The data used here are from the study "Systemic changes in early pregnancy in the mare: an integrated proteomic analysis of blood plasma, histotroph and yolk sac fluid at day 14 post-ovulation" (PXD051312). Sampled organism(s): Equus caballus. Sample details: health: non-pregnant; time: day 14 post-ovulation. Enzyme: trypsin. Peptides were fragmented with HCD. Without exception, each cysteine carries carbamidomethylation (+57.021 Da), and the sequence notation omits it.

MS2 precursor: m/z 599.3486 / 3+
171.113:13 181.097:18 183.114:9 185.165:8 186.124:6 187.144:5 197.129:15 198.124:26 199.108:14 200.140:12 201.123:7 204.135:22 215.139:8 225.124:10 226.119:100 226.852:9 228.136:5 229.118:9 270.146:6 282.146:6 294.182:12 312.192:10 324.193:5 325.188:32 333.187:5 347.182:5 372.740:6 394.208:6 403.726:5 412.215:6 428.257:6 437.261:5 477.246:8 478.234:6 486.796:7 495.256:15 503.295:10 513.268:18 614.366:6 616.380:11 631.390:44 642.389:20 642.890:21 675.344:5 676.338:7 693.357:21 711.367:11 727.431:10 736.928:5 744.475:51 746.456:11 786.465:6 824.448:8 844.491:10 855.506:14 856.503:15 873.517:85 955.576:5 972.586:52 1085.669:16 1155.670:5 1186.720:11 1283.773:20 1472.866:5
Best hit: PQVSTPTLVEIGRTLGK
Assignment confidence: very strong
Mods: none
Monoisotopic mass: 1795.0203 Da
Mass error: +2.0 ppm
Bond coverage: 11 of 16
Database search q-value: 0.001
Protein match: Albumin (ALB, P35747)
Location: 439-455
Taxon: Equus caballus
Neutral mass: 1795.024 Da
Specificity: one end was not made by the enzyme
Assignments:
171.113 13 int. IG
181.097 18 int. TP-H2O
183.114 9 ?
185.165 8 ?
186.124 6 y2-H2O+
187.144 5 int. TL-CO
197.129 15 int. TL-H2O
198.124 26 a2+
199.108 14 int. TP
200.140 12 int. QV-CO
201.123 7 y4-NH3++
204.135 22 y2+
215.139 8 int. TL
225.124 10 ?
226.119 100 b2+
226.852 9 ?
228.136 5 int. QV
229.118 9 int. VE
270.146 6 ?
282.146 6 ?
294.182 12 int. PTL-H2O
312.192 10 int. PTL
324.193 5 ?
325.188 32 b3+
333.187 5 ?
347.182 5 ?
372.740 6 y7++
394.208 6 b4-H2O+
403.726 5 ?
412.215 6 b4+
428.257 6 y8-H2O++
437.261 5 y8++
477.246 8 ?
478.234 6 ?
486.796 7 y9++
495.256 15 b5-H2O+
503.295 10 ?
513.268 18 b5+
614.366 6 y6-NH3+
616.380 11 ?
631.390 44 y6+
642.389 20 y12++
642.890 21 y12++ iso1
675.344 5 ?
676.338 7 ?
693.357 21 b7-H2O+
711.367 11 b7+
727.431 10 ?
736.928 5 ?
744.475 51 y7+
746.456 11 ?
786.465 6 ?
824.448 8 b8+
844.491 10 ?
855.506 14 y8-H2O+
856.503 15 y8-H2O+ iso1
873.517 85 y8+
955.576 5 ?
972.586 52 y9+
1085.669 16 y10+
1155.670 5 ?
1186.720 11 y11+
1283.773 20 y12+
1472.866 5 ?